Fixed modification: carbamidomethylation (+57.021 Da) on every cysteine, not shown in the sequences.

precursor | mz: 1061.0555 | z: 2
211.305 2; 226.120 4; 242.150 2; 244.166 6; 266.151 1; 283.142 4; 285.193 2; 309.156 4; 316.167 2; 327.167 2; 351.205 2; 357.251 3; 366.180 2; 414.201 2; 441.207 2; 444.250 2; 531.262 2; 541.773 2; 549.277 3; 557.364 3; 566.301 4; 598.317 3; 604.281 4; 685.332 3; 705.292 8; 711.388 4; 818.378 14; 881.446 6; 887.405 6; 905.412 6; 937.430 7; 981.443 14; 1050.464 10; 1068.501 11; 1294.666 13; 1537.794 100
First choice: LGPQTSPAFMEELYSILPK, 60%
Observed mass: 2120.096 Da
Ion assignments: {"y2": 244.166, "y3": 357.251, "y5": 557.364, "y13": 1537.794, "b6-H2O": 566.301, "b9-H2O": 881.446, "PQ internal": 226.120, "GPQ internal": 283.142, "PQT-H2O internal": 309.156, "PAF internal": 316.167, "PQT internal": 327.167, "PQTS internal": 414.201, "PAFMEE internal": 705.292}

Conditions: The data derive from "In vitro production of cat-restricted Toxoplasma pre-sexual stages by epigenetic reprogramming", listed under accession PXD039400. Species in the dataset: Homo sapiens and Toxoplasma gondii RH. Sample conditions: strain: RH AP2XII-1 mAID / AP2XI-2 mAID; material: infected human foreskin fibroblast cells; genotype: AP2XII-1 and AP2XI-2 conditional double knockdown (auxin-inducible degron); treatment: indole-3-acetic acid (AP2 depletion); time: 48 h; medium: DMEM with 10% fetal bovine serum. Proteolysis was carried out with trypsin. The instrument used was Q Exactive HF.